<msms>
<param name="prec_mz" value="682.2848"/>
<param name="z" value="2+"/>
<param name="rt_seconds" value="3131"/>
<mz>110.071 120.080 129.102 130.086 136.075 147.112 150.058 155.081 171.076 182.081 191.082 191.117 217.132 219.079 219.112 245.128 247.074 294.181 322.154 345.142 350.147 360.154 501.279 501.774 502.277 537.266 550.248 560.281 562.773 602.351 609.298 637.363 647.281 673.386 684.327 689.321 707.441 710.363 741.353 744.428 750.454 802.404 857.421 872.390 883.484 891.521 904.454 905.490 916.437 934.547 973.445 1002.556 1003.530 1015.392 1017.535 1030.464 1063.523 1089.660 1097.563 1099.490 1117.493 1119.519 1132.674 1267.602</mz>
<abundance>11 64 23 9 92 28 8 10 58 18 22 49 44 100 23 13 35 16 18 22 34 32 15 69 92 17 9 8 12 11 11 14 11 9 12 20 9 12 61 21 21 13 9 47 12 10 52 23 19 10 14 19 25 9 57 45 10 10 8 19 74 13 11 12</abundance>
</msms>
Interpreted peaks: 120.080 Imm-F, 129.102 y1-H2O, 130.086 y1-NH3, 147.112 y1, 219.079 a2, 247.074 b2, 294.181 y2, 537.266 y4, 550.248 y10-H2O^2, 684.327 y5, 741.353 y6, 872.390 y7, 973.445 y8, 1030.464 y9, 1099.490 y10-H2O, 1117.493 y10
Peptide matches:
#1 DMSGTMGFNEFK [99%]
Modifications: none
Molecular formula: C58H86N14O20S2
Calculated mass: 1362.5584 Da
Precursor mass error: -2.5 ppm
Taxon: Homo sapiens
Measured neutral mass: 1362.555 Da
Residues the ladder does not order: D1-M2, N9-E10

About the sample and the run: The origin of the sample is Homo sapiens. Experimental condition: material: colon biopsy tissue; clinical group: severe ulcerative colitis; treatment: none (no infliximab history). The protease used was trypsin. Spectra were recorded on Orbitrap Exploris 480 using HCD fragmentation.